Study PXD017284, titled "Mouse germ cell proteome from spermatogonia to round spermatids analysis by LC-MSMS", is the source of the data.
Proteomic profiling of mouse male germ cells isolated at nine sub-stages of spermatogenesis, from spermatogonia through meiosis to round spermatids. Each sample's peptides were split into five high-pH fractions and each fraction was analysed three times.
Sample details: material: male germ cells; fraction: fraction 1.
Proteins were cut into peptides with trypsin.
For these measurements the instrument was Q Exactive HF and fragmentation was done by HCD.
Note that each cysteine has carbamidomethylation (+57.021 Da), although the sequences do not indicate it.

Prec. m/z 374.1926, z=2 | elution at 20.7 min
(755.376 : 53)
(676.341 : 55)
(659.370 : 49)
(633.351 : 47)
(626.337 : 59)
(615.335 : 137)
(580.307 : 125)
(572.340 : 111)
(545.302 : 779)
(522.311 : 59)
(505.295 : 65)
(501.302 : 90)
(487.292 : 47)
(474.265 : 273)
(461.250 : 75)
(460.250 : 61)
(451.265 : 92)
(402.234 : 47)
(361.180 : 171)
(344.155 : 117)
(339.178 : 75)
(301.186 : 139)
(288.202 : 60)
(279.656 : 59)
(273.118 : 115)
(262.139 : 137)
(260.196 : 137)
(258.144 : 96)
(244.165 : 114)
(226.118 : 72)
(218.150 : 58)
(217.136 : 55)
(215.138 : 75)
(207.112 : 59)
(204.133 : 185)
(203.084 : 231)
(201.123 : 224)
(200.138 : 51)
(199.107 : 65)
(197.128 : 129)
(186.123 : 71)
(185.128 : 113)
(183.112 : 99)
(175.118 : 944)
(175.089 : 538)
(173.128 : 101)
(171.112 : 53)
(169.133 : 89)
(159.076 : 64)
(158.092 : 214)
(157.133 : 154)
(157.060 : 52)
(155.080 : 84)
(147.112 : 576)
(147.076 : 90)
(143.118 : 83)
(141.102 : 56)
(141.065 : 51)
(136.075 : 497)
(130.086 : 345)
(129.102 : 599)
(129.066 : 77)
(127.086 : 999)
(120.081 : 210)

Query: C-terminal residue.
The residue is arginine (R).

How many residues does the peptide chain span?
The peptide has 7 residues.

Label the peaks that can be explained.
175.118 y1 +R | 361.180 y3 +AD | 474.265 y4 +L | 545.302 y5 +A | 676.341 y6 +M | 203.084 b2 +AM | 158.092 y1-NH3 | 273.118 y2-NH3 | 344.155 y3-NH3 | 175.089 a2

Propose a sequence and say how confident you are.
- AMALADR: 99%

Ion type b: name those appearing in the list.
b2.

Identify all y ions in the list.
y1, y3, y4, y5 and y6.